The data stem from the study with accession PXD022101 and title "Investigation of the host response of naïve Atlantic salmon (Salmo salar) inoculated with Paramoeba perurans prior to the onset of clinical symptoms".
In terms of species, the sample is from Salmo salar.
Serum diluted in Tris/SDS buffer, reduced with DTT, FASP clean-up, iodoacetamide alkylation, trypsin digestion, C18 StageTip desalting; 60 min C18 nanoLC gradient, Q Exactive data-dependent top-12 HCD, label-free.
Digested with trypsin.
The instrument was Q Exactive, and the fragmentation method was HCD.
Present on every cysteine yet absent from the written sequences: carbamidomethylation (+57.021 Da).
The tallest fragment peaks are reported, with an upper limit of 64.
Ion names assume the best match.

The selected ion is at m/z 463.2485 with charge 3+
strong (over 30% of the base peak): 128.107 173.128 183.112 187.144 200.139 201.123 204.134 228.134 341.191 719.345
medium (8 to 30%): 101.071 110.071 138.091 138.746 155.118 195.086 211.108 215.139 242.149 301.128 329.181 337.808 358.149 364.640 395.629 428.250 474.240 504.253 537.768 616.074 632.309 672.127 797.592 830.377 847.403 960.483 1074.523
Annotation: y2 (204.13), y3 (341.19), y4 (504.25), y5 (632.31), y6 (719.35), y7 (847.40), y8 (960.48), y9 (1074.52), y9++ (537.77), b2 (201.12), b4 (428.25), y7-NH3 (830.38), b2-H2O (183.11), a2 (173.13), internal-TL-CO (187.14), internal-HG (195.09), internal-LN-CO (200.14), internal-TL (215.14), internal-LN (228.13), internal-LQ (242.15), internal-YH (301.13), internal-TLN (329.18), internal-YHG (358.15), immonium Q (101.07), immonium H (110.07)
Likeliest peptide: VTLNLQSQYHGK [very high, 99%]
Formula: C61H98N18O19
Explained intensity: 81%
Source protein: Alpha-2-macroglobulin (LOC106580921, A0A1S3NRT6)
Position in protein: 1353-1364
Protein's organism: Salmo salar
Observed mass: 1386.724 Da
Order not fixed by the main ion series: V1-T2, G11-K12